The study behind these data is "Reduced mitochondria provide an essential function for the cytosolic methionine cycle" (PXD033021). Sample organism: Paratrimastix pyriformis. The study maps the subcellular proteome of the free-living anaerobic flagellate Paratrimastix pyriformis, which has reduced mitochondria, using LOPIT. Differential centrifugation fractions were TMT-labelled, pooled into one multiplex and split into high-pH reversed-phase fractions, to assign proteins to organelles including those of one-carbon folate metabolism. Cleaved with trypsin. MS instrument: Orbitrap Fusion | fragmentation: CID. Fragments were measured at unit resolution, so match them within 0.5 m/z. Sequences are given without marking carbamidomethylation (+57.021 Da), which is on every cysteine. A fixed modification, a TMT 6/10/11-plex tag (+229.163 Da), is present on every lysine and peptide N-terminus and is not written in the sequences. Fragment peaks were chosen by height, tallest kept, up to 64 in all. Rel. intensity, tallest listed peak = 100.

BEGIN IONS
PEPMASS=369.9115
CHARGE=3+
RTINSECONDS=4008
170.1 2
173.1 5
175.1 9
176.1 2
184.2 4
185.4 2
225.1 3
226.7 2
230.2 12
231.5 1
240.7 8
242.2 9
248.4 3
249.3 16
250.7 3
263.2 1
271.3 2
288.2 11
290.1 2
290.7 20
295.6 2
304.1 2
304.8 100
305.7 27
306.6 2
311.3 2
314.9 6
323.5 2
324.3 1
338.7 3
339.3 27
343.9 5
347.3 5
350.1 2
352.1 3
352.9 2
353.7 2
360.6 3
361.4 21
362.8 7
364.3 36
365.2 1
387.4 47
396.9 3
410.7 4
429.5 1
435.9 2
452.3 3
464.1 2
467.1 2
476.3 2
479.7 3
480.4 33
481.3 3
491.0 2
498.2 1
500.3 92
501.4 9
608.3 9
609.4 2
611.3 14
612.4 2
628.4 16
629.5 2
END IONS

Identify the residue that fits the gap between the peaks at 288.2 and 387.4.
Measured gap 99.2 versus residue mass 99.1: a match to valine (V).

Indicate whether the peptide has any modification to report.
The answer is no.

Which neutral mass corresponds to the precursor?
Using (m/z − 1.00728) × 3, the mass is 1106.713 Da.

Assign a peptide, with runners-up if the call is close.
#1 HIQIVLR - very strong

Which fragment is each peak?
* 175.1 = y1
* 288.2 = y2
* 387.4 = y3
* 500.3 = y4
* 250.7 = y4 2+
* 628.4 = y5
* 314.9 = y5 2+
* 480.4 = b2
* 240.7 = b2 2+
* 608.3 = b3
* 304.8 = b3 2+
* 361.4 = b4 2+
* 410.7 = b5 2+
* 339.3 = a1
* 452.3 = a2
* 364.3 = parent-H2O 3+
* 481.3 = b2 iso1
* 501.4 = y4 iso1
* 609.4 = b3 iso1
* 629.5 = y5 iso1

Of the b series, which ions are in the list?
b2, b3, b4 and b5.

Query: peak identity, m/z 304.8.
m/z 304.8 is b3 2+: the first 3 residues (HIQ), charge 2+.

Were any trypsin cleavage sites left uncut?
No missed cleavages.